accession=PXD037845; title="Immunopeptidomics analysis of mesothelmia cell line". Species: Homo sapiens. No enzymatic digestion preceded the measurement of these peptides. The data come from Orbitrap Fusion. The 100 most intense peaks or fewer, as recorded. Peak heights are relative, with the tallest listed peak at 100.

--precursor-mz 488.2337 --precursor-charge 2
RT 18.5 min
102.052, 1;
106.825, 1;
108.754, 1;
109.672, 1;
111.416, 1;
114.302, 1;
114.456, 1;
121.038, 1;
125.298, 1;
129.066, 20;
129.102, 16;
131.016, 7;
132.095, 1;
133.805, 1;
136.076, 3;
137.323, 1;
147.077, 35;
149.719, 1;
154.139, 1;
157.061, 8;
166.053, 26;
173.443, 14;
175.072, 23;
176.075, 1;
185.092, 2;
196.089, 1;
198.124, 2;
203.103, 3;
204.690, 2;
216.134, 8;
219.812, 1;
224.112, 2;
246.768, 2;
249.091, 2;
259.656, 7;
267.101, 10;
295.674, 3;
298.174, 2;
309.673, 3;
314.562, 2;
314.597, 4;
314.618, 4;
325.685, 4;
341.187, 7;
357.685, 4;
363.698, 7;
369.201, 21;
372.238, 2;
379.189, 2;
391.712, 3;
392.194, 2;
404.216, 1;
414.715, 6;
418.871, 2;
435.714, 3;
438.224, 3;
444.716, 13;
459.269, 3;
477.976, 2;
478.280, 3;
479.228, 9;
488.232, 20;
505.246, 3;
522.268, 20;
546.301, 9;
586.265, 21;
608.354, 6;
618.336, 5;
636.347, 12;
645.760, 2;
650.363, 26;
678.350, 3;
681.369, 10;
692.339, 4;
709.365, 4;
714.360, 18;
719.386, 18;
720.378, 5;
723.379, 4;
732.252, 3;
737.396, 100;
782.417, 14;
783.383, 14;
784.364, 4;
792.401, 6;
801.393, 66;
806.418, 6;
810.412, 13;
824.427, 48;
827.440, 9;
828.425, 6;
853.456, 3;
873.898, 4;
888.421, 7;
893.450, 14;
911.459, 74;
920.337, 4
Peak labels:
m/z 166.053: y1 +M[Oxidation]
m/z 267.101: y2 +T
m/z 586.265: y4 +RY
m/z 714.360: y5 +K
m/z 357.685: y5(2+)
m/z 801.393: y6 +S
m/z 888.421: y7 +S
m/z 444.716: y7(2+)
m/z 175.072: b2 +SS
m/z 546.301: b5 +SKR
m/z 709.365: b6 +Y
m/z 810.412: b7 +T
m/z 203.103: y2-64
m/z 249.091: y2-18
m/z 522.268: y4-64
m/z 650.363: y5-64
m/z 325.685: y5-64(2+)
m/z 737.396: y6-64
m/z 783.383: y6-18
m/z 784.364: y6-17
m/z 392.194: y6-18(2+)
m/z 824.427: y7-64
m/z 435.714: y7-18(2+)
m/z 157.061: b2-18
m/z 692.339: b6-17
m/z 792.401: b7-18
m/z 147.077: a2
m/z 681.369: a6
m/z 782.417: a7
m/z 479.228: precursor-18(2+)
m/z 488.232: precursor(2+)
m/z 372.238: SKR internal
m/z 459.269: SSKR internal
m/z 136.076: Imm-Y
m/z 176.075: b2 13C
Potential peptides:
  SSSKRYTM[Oxidation] [secure]
Formula: C39H66N12O15S
Monoisotopic mass: 974.4491 Da
Share of listed intensity explained: 61%
Backbone bonds with an ion: 7 of 7
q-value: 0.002
Precursor neutral mass: 974.453 Da